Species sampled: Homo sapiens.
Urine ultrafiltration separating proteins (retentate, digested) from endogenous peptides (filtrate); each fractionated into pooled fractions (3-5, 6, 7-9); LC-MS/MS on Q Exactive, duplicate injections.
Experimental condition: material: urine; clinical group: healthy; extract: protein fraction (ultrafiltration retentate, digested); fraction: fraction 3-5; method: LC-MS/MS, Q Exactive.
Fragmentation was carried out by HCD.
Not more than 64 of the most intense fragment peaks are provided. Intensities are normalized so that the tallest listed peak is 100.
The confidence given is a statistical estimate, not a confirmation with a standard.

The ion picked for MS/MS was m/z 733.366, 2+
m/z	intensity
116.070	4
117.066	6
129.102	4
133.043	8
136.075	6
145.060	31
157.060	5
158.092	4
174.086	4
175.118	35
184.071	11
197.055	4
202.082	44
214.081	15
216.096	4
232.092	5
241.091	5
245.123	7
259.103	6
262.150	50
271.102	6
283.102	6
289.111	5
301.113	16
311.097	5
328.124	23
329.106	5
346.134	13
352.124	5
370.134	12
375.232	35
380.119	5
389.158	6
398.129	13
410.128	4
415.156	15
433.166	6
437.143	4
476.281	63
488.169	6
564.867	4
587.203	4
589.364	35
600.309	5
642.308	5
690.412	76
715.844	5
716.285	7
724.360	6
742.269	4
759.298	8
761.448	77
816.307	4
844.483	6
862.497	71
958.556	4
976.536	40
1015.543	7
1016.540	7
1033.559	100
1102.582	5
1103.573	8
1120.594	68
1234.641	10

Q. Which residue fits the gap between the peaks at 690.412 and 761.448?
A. Subtraction gives 71.036, which matches the residue mass of alanine (A) (71.037).

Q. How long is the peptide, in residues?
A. Its length is 15 residues.

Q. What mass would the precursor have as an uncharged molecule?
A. 1464.717 Da, obtained as 2 × (m/z − 1.00728).

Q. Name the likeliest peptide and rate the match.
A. SGSNSGNTATLTISR
Match confidence: almost certain
Other candidates: nothing close

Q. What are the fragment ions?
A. a2 (117.066); b2 (145.060); y1-NH3 (158.092); internal SN-CO (174.086); y1 (175.118); internal SN-H2O (184.071); internal SN (202.082); b3-H2O (214.081); internal NT (216.096); b3 (232.092); internal GSN-H2O (241.091); y2-NH3 (245.123); internal GSN (259.103); y2 (262.150); internal SNS-H2O (271.102); internal SNS (289.111); b4-H2O (328.124); b4-NH3 (329.106); b4 (346.134); y3 (375.232); b5-H2O (415.156); b5 (433.166); y4 (476.281); b7-NH3 (587.203); y5 (589.364); y6 (690.412); precursor-H2O²⁺ (724.360); y7 (761.448); y8-H2O (844.483); y8 (862.497); y9 (976.536); y10-H2O (1015.543); y10-NH3 (1016.540); y10 (1033.559); y11-H2O (1102.582); y11-NH3 (1103.573); y11 (1120.594); y12 (1234.641)

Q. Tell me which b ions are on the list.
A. b2, b3, b4 and b5.

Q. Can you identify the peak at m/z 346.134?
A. m/z 346.134 is b4: the first 4 residues (SGSN), charge 1+.

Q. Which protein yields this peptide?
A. Immunoglobulin lambda variable 3-9 (IGLV3-9, A0A075B6K5), residues 81 to 95; number of other genes with the same peptide: 1.

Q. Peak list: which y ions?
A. y1, y2, y3, y4, y5, y6, y7, y8, y9, y10, y11 and y12.